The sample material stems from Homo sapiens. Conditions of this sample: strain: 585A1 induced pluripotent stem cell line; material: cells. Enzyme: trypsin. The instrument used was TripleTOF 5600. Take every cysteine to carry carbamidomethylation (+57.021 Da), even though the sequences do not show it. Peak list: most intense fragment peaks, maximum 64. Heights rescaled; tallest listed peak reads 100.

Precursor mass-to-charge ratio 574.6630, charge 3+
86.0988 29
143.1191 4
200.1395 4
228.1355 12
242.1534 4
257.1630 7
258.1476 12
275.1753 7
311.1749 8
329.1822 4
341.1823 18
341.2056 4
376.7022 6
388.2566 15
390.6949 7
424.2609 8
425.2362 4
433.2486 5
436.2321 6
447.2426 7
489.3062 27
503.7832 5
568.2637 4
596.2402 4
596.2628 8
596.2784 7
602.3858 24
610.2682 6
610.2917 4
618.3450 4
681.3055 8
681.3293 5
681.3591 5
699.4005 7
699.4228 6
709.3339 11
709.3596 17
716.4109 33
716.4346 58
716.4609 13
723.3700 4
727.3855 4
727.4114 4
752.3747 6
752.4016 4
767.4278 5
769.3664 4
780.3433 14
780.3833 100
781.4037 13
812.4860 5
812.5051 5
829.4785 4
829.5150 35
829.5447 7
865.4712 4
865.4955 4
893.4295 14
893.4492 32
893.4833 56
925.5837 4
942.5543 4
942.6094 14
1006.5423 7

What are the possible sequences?
AVQHCLALLNLTLQK - 99%

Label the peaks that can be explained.
275.1753 = y2; 388.2566 = y3; 489.3062 = y4; 602.3858 = y5; 716.4346 = y6; 829.5150 = y7; 942.6094 = y8; 436.2321 = b4; 596.2628 = b5; 709.3339 = b6; 780.3833 = b7; 390.6949 = b7^2; 893.4492 = b8; 447.2426 = b8^2; 1006.5423 = b9; 503.7832 = b9^2; 257.1630 = y2-H2O; 258.1476 = y2-NH3; 699.4005 = y6-NH3; 812.4860 = y7-NH3; 925.5837 = y8-NH3; 767.4278 = y13-H2O^2; 143.1191 = a2; 568.2637 = a5; 865.4712 = a8; 200.1395 = int(VQ-CO); 228.1355 = int(VQ); 311.1749 = int(NLT-H2O); 329.1822 = int(NLT); 86.0988 = L/I immonium

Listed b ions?
b4, b5, b6, b7, b8 and b9.

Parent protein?
Nuclear pore complex protein Nup205 (NUP205, Q92621), residues 845 to 859.

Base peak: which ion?
m/z 780.3833, ion b7, the first 7 residues (AVQHCLA), charge 1+.

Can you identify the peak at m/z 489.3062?
Identity of m/z 489.3062: y4 - the last 4 residues (TLQK), charge 1+.